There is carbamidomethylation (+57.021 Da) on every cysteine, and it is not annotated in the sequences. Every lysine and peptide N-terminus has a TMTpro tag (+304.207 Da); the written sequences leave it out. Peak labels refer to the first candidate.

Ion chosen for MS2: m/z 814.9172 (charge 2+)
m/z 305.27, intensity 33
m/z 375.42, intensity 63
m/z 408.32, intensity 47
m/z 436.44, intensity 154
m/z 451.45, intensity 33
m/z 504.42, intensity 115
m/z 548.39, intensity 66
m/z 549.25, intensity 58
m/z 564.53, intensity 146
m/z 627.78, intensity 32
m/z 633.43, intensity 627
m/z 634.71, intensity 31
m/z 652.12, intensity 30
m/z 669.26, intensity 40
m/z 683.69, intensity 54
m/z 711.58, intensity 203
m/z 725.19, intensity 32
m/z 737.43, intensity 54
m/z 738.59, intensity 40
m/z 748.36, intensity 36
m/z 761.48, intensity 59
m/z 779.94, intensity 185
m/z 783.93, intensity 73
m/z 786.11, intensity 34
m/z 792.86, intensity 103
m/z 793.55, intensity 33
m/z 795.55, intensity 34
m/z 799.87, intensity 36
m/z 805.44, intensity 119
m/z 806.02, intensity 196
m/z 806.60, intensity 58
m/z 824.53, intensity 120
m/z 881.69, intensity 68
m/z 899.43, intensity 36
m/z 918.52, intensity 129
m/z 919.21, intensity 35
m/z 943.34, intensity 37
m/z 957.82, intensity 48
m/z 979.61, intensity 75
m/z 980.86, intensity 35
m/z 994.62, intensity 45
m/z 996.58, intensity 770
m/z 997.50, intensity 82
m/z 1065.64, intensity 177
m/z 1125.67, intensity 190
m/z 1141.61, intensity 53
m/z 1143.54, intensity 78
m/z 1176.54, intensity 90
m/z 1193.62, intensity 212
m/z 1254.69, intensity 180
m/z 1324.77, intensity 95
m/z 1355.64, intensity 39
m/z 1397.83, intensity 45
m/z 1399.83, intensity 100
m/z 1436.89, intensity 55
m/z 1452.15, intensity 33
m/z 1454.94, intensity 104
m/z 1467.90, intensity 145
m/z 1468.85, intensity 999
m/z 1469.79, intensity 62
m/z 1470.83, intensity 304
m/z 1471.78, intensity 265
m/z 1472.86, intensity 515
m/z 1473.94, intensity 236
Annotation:
375.42  y3
408.32  a1
436.44  b1
504.42  y4
564.53  b2
633.43  y5
711.58  b3
748.36  y6
805.44  y7
806.02  prec-H2O++
824.53  b4
881.69  b5
918.52  y8
979.61  b6-NH3
996.58  b6
997.50  b6 isotope
1065.64  y9
1125.67  b7
1193.62  y10
1254.69  b8
1355.64  b9
1436.89  b10-H2O
1454.94  b10
Ranked matches:
#1 MQFLGDEETVR | 99%
Theoretical neutral mass: 1627.8200 Da
Precursor mass error: -0.1 ppm
Backbone bonds with an ion: 10 of 10
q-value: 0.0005
Protein match: Phosphoglycerate mutase 1 (Pgam1, Q9DBJ1)
Taxon: Mus musculus
Measured neutral mass: 1627.820 Da
Termini: one end was not made by the enzyme

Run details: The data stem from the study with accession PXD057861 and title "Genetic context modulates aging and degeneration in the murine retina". Organism: Mus musculus. Half retinas extracted in methanol:acetonitrile:water, protein pellets resolubilized, reduced, alkylated, trypsin digested, C18 cleaned, TMTpro 16-plex labelled with pooled carrier; nanoLC 180 min on Orbitrap Eclipse with FAIMS, SPS MS3 real-time search, positive mode. The protease used was trypsin. Fragmentation: CID; instrument: Orbitrap Eclipse. Fragment m/z values are accurate only to about 0.5.